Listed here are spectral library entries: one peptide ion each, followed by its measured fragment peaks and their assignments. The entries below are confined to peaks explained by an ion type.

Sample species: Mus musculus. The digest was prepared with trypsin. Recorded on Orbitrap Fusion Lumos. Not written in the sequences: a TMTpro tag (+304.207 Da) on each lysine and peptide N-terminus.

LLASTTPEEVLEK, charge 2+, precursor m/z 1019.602
[418.298]=999 = b1
[451.319]=636 = y1
[531.381]=609 = b2
[602.418]=489 = b3
[305.214]=461 = tag ion
[1147.651]=445 = y7
[693.445]=382 = y3
[580.361]=351 = y2
[390.303]=317 = a1
[891.544]=259 = b6
[689.451]=251 = b4
[873.535]=223 = b6-H2O
[792.514]=198 = y4
[790.500]=187 = b5
[772.489]=182 = b5-H2O
[356.144]=148 = int. PEE
[921.555]=106 = y5
[455.212]=97 = int. PEEV
[1246.687]=94 = b9
[503.388]=92 = a2
[1345.756]=77 = b10
[1436.777]=67 = y10
[671.442]=63 = b4-H2O
[1490.798]=59 = y11-NH3
[1507.807]=52 = y11
[227.102]=50 = int. PE
[697.337]=42 = int. PEEVLE
Posterior probability: 0.99

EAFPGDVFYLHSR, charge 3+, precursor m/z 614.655
[652.362]=999 = b3
[505.293]=765 = b2
[822.424]=681 = y6
[921.468]=592 = b6
[675.356]=533 = y5
[270.108]=500 = int. PGD
[120.080]=416 = imm(F)
[512.293]=305 = y4
[1190.591]=254 = y10
[1093.538]=244 = y9
[399.209]=244 = y3
[434.256]=240 = b1
[624.366]=221 = a3
[1020.528]=117 = b7
[1036.519]=114 = y8
[262.150]=93 = y2
[136.075]=78 = imm(Y)
[382.183]=75 = y3-NH3
[477.298]=74 = a2
[175.118]=74 = y1
[369.176]=66 = int. PGDV
[110.071]=54 = imm(H)
[283.144]=51 = int. FY-CO
[155.081]=47 = int. PG
[805.399]=47 = y6-NH3
[1167.596]=41 = b8
[658.330]=36 = y5-NH3
[806.429]=35 = b5
[251.150]=28 = int. LH
[495.267]=27 = y4-NH3
[414.213]=27 = int. YLH
[225.098]=25 = int. HS
[406.262]=25 = a1
[219.149]=24 = int. VF-CO
[311.139]=24 = int. FY
[417.177]=22 = int. FPGD
[1076.519]=17 = y9-NH3
[516.245]=17 = int. PGDVF
[305.214]=17 = tag ion
[634.349]=16 = b3-H2O
[804.409]=15 = y6-H2O
[904.468]=15 = y7-NH3
[1172.581]=15 = y10-H2O
[657.346]=14 = y5-H2O
[247.143]=13 = int. VF
[561.282]=12 = int. FYLH
[245.124]=11 = y2-NH3
[381.198]=11 = y3-H2O
Posterior probability: 0.99